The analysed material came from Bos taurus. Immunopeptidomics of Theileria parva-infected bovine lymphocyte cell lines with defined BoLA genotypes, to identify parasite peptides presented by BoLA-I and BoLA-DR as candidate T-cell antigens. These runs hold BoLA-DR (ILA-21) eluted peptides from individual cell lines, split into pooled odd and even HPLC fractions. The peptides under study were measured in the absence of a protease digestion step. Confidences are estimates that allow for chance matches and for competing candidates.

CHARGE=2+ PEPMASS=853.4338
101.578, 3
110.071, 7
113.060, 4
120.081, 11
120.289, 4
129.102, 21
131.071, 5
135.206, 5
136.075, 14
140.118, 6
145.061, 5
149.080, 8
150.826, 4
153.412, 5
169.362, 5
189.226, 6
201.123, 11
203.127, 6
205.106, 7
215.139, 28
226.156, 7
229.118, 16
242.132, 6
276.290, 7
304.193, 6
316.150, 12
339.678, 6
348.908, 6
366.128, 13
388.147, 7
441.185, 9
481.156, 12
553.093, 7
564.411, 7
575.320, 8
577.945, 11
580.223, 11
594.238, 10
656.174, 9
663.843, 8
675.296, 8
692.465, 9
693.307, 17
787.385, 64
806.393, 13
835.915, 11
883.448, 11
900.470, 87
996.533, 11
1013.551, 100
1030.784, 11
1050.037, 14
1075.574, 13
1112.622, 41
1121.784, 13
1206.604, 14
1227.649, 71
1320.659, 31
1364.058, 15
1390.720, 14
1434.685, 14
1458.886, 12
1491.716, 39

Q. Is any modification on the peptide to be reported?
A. No, nothing to report.

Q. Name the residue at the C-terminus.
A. Valine (V).

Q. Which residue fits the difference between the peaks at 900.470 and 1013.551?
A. The spacing of 113.081 matches leucine or isoleucine (L/I), whose residue mass is 113.084.

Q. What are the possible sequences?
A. IDSYDVIIRMNNGPV - 0.99

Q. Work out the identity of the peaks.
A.
136.075 → Imm-Y
201.123 → a2
215.139 → y2
229.118 → b2
316.150 → b3
366.128 → internal DSY
481.156 → internal DSYD
594.238 → b5
675.296 → b6-H2O
693.307 → b6
787.385 → y7
806.393 → b7
883.448 → y8-NH3
900.470 → y8
996.533 → y9-NH3
1013.551 → y9
1075.574 → b9
1112.622 → y10
1227.649 → y11
1320.659 → b11
1390.720 → y12
1491.716 → b13

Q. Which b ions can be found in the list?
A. b2, b3, b5, b6, b7, b9, b11 and b13.

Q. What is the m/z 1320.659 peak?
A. What appears at m/z 1320.659 is b11, namely the first 11 residues (IDSYDVIIRMN), charge 1+.

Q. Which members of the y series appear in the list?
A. y2, y7, y8, y9, y10, y11 and y12.